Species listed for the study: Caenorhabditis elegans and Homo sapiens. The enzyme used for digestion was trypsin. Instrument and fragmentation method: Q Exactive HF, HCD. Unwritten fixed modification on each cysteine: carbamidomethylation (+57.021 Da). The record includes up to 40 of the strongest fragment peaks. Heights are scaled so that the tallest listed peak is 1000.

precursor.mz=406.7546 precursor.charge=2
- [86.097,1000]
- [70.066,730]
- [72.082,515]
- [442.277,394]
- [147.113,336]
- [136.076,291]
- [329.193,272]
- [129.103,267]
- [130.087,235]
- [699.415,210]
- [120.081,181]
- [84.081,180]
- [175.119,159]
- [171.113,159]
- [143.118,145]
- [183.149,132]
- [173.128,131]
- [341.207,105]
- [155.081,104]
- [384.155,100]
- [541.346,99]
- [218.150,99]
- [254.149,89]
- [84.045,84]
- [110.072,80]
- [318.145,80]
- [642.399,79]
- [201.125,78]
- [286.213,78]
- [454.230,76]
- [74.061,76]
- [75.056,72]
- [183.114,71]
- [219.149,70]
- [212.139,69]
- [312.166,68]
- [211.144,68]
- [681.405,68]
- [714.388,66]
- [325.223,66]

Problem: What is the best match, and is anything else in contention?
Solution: {"LGSLPGIR": "high"}

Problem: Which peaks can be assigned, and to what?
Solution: 70.07 -> imm. P; 86.10 -> imm. L/I; 143.12 -> a2; 155.08 -> internal PG; 171.11 -> b2; 173.13 -> internal SL-28; 175.12 -> y1; 183.11 -> internal SL-18; 183.15 -> internal LP-28; 201.13 -> internal SL; 211.14 -> internal LP; 341.21 -> y7-18^2; 442.28 -> y4; 642.40 -> y6; 681.41 -> y7-18; 699.42 -> y7